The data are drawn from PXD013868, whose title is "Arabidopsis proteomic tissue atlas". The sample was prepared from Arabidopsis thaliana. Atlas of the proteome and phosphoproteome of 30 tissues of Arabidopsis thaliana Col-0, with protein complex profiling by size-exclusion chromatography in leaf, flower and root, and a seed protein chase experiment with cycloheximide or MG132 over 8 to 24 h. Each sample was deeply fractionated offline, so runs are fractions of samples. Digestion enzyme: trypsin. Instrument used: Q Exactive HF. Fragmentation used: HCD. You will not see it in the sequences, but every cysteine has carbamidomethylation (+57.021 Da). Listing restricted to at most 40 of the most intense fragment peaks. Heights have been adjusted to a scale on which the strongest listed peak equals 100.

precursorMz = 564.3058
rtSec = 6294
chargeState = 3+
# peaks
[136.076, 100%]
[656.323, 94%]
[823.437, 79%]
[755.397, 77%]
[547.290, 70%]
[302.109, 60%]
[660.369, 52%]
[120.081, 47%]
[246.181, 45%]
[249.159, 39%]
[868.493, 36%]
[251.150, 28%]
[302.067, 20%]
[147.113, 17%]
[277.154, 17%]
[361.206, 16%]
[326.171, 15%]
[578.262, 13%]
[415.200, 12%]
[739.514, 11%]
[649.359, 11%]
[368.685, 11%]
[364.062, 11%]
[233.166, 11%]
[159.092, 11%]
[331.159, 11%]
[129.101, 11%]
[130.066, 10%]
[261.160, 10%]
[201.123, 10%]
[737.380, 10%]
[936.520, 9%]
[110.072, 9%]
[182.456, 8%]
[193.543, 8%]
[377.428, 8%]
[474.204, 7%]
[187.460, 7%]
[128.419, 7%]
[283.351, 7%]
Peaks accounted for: 147.113 y1 +K, 246.181 y2 +V, 361.206 y3 +D, 547.290 y4 +W, 660.369 y5 +I, 823.437 y6 +Y, 936.520 y7 +L, 331.159 b3 +KSD, 656.323 b6 +PID, 755.397 b7 +V, 868.493 b8 +L, 129.101 y1-H2O, 737.380 b7-H2O, 249.159 int(LY-CO), 277.154 int(LY), 326.171 int(DPI), 415.200 int(IWD), 578.262 int(YIWD), 136.076 immonium Y, 159.092 immonium W
What it could be:
* KSDPIDVLYIWDVK	near certain
Modified residues: none; Formula: C80H123N17O23; Calculated monoisotopic mass: 1689.8978 Da; Share of listed intensity explained: 71%; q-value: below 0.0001